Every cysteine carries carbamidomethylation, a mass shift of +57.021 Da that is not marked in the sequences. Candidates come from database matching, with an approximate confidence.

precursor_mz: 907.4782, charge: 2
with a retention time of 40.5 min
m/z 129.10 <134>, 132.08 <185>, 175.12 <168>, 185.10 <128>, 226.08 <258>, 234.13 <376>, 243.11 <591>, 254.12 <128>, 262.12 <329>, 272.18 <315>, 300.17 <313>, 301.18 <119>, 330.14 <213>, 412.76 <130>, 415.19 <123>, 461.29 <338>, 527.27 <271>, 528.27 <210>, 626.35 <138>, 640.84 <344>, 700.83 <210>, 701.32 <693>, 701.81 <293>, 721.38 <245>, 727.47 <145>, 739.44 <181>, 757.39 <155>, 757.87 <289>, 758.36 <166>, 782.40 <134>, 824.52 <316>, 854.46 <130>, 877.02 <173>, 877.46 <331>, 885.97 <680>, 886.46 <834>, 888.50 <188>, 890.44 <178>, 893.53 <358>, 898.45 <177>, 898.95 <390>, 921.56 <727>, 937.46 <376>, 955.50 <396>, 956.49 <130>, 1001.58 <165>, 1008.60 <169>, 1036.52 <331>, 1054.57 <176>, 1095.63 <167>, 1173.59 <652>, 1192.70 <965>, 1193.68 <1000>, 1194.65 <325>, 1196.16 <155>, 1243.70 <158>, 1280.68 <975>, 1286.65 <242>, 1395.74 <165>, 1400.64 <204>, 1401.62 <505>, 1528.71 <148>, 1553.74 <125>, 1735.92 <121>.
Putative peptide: EK[+43.0058]NLLHVTDTGVGMTR (85%)
PTMs: carbamylation on K2; Calculated monoisotopic mass: 1812.9152 Da; Intensity explained: 16%; Cleavages seen: 8 of 15; Precursor neutral mass: 1812.942 Da; Residues the ladder does not order: E1-K2, T8-D9, T10-T15
Peaks accounted for:
m/z 129.10 <134> <?>, 132.08 <185> <?>, 175.12 <168> <y1>, 185.10 <128> <?>, 226.08 <258> <?>, 234.13 <376> <?>, 243.11 <591> <?>, 254.12 <128> <?>, 262.12 <329> <?>, 272.18 <315> <?>, 300.17 <313> <?>, 301.18 <119> <?>, 330.14 <213> <?>, 412.76 <130> <?>, 415.19 <123> <b3>, 461.29 <338> <?>, 527.27 <271> <?>, 528.27 <210> <b4>, 626.35 <138> <?>, 640.84 <344> <?>, 700.83 <210> <?>, 701.32 <693> <?>, 701.81 <293> <?>, 721.38 <245> <y7>, 727.47 <145> <?>, 739.44 <181> <?>, 757.39 <155> <y14++>, 757.87 <289> <?>, 758.36 <166> <?>, 782.40 <134> <?>, 824.52 <316> <?>, 854.46 <130> <?>, 877.02 <173> <?>, 877.46 <331> <?>, 885.97 <680> <?>, 886.46 <834> <?>, 888.50 <188> <?>, 890.44 <178> <?>, 893.53 <358> <?>, 898.45 <177> <prec-H2O++>, 898.95 <390> <prec-NH3++>, 921.56 <727> <?>, 937.46 <376> <y9>, 955.50 <396> <?>, 956.49 <130> <?>, 1001.58 <165> <?>, 1008.60 <169> <?>, 1036.52 <331> <y10>, 1054.57 <176> <?>, 1095.63 <167> <?>, 1173.59 <652> <y11>, 1192.70 <965> <?>, 1193.68 <1000> <?>, 1194.65 <325> <?>, 1196.16 <155> <?>, 1243.70 <158> <?>, 1280.68 <975> <?>, 1286.65 <242> <y12>, 1395.74 <165> <?>, 1400.64 <204> <?>, 1401.62 <505> <?>, 1528.71 <148> <?>, 1553.74 <125> <?>, 1735.92 <121> <?>.

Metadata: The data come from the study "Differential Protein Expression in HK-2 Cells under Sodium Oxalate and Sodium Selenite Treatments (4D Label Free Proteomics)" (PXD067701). organism=Homo sapiens. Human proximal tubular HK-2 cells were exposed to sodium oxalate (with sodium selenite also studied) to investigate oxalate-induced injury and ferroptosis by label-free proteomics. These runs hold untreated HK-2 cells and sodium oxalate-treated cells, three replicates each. Sample conditions: strain: HK-2; material: cells. The proteins underwent trypsin digestion. Acquisition: HCD on Q Exactive.